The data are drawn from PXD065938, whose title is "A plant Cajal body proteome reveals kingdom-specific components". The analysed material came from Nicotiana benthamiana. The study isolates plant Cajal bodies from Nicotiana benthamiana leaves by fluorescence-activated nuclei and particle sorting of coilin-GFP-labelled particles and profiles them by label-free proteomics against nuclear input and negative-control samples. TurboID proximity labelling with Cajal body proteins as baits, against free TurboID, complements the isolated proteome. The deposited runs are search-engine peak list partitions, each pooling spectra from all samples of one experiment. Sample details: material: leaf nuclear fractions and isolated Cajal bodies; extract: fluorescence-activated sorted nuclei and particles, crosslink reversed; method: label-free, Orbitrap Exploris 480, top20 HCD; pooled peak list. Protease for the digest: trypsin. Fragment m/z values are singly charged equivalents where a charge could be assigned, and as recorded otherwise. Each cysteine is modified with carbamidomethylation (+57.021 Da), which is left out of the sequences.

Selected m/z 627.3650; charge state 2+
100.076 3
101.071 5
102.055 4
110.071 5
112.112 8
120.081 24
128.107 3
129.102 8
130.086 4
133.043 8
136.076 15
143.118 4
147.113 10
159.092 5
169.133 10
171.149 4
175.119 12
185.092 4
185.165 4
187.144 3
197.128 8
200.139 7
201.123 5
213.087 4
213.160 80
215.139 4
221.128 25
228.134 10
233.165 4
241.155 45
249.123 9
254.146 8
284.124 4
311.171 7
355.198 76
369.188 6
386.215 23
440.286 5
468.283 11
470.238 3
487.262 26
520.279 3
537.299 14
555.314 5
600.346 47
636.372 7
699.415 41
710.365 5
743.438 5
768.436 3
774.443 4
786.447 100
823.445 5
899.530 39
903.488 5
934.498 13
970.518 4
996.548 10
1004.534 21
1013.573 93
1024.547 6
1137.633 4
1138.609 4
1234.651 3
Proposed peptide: [Delta:H(2)C(2)]-TLNLSVLTPNR [80%]
Annotated peaks:
y1: 175.119
y3: 386.215
y4: 487.262
y5: 600.346
y6: 699.415
y7: 786.447
y8: 899.530
y9: 1013.573
b2: 241.155
b3: 355.198
b4: 468.283
b5: 555.314
y3-NH3: 369.188
y4-NH3: 470.238
y7-H2O: 768.436
y9-NH3: 996.548
b5-H2O: 537.299
b6-H2O: 636.372
a1: 100.076
a2: 213.160
a4: 440.286
int(LT-CO): 187.144
int(LT-H2O): 197.128
int(LN-CO): 200.139
int(LS): 201.123
int(LT): 215.139
int(LN): 228.134